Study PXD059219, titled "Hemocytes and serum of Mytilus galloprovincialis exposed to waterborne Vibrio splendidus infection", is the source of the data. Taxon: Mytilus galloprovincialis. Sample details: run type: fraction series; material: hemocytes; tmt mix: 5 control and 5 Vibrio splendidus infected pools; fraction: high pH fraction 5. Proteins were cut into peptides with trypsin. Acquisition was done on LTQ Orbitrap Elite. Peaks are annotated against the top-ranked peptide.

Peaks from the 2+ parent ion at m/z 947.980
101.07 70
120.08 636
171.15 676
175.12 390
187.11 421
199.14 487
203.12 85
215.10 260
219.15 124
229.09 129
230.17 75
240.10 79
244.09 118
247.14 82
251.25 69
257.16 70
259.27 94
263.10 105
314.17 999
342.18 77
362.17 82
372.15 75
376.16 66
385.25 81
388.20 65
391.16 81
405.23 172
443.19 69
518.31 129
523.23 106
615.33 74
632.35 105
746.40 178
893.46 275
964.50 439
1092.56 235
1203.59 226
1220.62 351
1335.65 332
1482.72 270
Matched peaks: y1 +R at 175.12; y3 +MV at 405.23; y4 +I at 518.31; y5 +N at 632.35; y6 +N at 746.40; y7 +F at 893.46; y8 +A at 964.50; y9 +Q at 1092.56; y10 +Q at 1220.62; y11 +D at 1335.65; y12 +F at 1482.72; b2 +VV at 199.14; b3 +D at 314.17; y2-NH3 at 257.16; y3-NH3 at 388.20; y5-NH3 at 615.33; y10-NH3 at 1203.59; a2 at 171.15; int. VD-CO at 187.11; int. VD at 215.10; int. VF-CO at 219.15; int. NN at 229.09; int. DQ at 244.09; int. VF at 247.14; int. FD at 263.10; int. NNI at 342.18; int. DVF at 362.17; int. DQQ at 372.15; int. FNN at 376.16; int. FDQ at 391.16; int. DQQA at 443.19; immonium Q at 101.07; immonium F at 120.08
Rank 1: VVDVFDQQAFNNIMVR
Confidence: 0.99
Modifications: none
Chemical formula: C84H131N23O25S
Calculated monoisotopic mass: 1893.9407 Da
Share of listed intensity explained: 93%
Cleavages seen: 13 of 15
Taxon: Mytilus galloprovincialis
Neutral mass: 1893.945 Da
Order not fixed by the main ion series: M14-V15